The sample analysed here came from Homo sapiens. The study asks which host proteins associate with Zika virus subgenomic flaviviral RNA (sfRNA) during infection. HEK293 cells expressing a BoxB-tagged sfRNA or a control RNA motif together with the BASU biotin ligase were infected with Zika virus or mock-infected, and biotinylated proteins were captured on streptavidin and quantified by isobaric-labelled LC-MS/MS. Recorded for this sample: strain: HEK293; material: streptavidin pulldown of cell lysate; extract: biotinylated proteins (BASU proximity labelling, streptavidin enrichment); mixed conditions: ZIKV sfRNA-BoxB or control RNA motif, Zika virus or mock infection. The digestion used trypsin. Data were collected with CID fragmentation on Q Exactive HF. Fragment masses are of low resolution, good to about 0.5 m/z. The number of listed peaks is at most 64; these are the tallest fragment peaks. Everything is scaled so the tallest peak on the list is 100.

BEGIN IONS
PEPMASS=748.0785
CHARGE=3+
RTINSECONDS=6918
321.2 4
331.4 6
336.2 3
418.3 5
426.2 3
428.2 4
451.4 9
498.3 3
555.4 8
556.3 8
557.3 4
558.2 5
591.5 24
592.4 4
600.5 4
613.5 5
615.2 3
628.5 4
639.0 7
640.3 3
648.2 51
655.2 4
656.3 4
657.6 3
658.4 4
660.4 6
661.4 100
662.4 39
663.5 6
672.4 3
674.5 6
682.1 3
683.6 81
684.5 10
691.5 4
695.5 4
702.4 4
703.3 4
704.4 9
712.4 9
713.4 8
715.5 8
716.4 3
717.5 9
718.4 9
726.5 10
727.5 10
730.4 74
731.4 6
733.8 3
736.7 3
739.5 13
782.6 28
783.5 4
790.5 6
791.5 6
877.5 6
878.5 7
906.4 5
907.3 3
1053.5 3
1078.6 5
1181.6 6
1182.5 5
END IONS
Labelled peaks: 451.4 = y1 +K[TMTpro], 661.4 = y3 +PL, 790.5 = y4 +E, 877.5 = y5 +S, 718.4 = y11^2, 906.4 = b6, 1053.5 = b7 +F, 1181.6 = b9 +GA, 591.5 = b9^2, 648.2 = b10^2 +L, 683.6 = b11^2 +A, 782.6 = y12^2 or b13-H2O^2, 662.4 = y3 M+1, 907.3 = b6 M+1, 1182.5 = b9 M+1
Match: [TMTpro]-DSDGQVFGALASEPLK[TMTpro] (confident)
PTMs: a TMTpro tag on the N-terminus and a TMTpro tag on K16; Matched intensity: 53%; Bonds covered: 9 of 15; Taxon: Homo sapiens; Order not shown by the fragments: D1-Q5, G8-A9, P14-L15